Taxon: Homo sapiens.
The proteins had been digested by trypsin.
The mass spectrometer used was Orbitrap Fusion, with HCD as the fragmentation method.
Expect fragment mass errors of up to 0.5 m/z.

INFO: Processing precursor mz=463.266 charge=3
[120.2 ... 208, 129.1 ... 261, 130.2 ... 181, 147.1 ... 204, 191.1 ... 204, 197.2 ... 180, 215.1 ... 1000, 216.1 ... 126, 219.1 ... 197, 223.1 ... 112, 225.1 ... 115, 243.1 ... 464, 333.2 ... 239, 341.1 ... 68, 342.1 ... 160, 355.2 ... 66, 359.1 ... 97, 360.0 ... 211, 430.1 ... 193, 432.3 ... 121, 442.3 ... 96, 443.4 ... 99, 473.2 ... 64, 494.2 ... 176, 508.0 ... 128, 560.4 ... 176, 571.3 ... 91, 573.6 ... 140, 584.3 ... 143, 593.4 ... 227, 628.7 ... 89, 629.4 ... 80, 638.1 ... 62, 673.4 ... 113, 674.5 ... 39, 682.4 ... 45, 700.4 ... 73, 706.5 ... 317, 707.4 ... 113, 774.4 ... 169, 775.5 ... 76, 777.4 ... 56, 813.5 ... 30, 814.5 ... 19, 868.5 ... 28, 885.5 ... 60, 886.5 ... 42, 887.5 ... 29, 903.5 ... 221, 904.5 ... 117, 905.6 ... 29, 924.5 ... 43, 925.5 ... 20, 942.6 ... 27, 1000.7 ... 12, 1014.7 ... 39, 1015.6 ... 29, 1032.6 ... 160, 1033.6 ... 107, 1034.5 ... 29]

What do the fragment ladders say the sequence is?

Precursor record: m/z 463.266 | charge 3+ | neutral mass 1386.776 Da.

Series: y; read from: C-terminus; start: water plus a proton (19.018):
y1 147.1: +128.1 = K/Q
y2 333.2: +186.1 = W
y3 432.3: +99.1 = V
y4 560.4: +128.1 = K/Q
y5 673.4: +113.0 = L/I
y6 774.4: +101.0 = T
y7 903.5: +129.1 = E
y8 1032.6: +129.1 = E
From the last y ion up to MH+: 355.2 = residues not identified by this step

Combined: (355.2 Da)EETL(K/Q)VW(K/Q). These steps give only the mass of each gap. Leu and Ile weigh the same, so both are written L.

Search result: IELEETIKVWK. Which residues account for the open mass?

IEL weighs 355.211, for the gap of 355.2.
Whole peptide: calculated 1386.776 Da, measured 1386.776.

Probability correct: 0.99
Identified fragments: {"a2": 215.1, "b2": 243.1, "y1-H2O": 129.1, "y2": 333.2, "y7": 903.5, "y1": 147.1, "y4": 560.4, "y6": 774.4, "y8": 1032.6, "y9²⁺": 573.6, "y8-H2O²⁺": 508.0, "y3": 432.3, "y7+i": 904.5, "b2-H2O": 225.1, "y5": 673.4, "y8+i": 1033.6, "y7-H2O²⁺": 443.4, "y6+i": 775.5, "y10²⁺": 638.1, "y7-H2O": 885.5, "y5+i": 674.5, "y8-H2O": 1014.7}